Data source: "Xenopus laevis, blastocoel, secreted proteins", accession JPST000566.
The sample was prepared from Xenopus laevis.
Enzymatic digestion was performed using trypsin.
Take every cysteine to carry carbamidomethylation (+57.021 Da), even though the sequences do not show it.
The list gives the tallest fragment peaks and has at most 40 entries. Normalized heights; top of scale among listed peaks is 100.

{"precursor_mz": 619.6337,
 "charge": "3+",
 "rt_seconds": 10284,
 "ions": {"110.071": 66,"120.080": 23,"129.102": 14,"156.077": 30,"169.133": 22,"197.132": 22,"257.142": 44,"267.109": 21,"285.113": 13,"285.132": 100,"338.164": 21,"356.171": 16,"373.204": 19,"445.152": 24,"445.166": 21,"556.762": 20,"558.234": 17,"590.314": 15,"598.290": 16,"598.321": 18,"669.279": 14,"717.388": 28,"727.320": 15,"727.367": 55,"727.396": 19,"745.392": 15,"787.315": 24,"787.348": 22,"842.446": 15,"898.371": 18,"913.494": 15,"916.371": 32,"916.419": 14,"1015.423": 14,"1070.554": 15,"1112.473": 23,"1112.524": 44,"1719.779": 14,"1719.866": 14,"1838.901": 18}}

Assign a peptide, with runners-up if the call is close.
HFANKFPVETQICEH 99%

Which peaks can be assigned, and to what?
156.077  y1 +H
285.113  y2 +E
445.152  y3 +C
558.234  y4 +I
787.348  y6 +TQ
916.371  y7 +E
1015.423  y8 +V
1112.524  y9 +P
556.762  y9++
1719.779  y14
285.132  b2 +HF
356.171  b3 +A
598.321  b5 +NK
745.392  b6 +F
373.204  b6++
842.446  b7 +P
1070.554  b9 +VE
267.109  y2-H2O
669.279  y5-NH3
898.371  y7-H2O
338.164  b3-H2O
727.367  b6-H2O
257.142  a2
717.388  a6
169.133  internal PV-CO
197.132  internal PV
110.071  Imm-H
120.080  Imm-F

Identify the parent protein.
Integral membrane protein 2 (itm2b.L, Q8AVF1), residues 243 to 257.

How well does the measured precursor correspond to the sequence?
Referenced to the computed m/z of 619.6298, the error is +6.3 ppm.

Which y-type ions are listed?
y1, y2, y3, y4, y6, y7, y8, y9 and y14.

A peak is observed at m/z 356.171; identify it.
m/z 356.171 is assigned as b3, that is, the first 3 residues (HFA), charge 1+.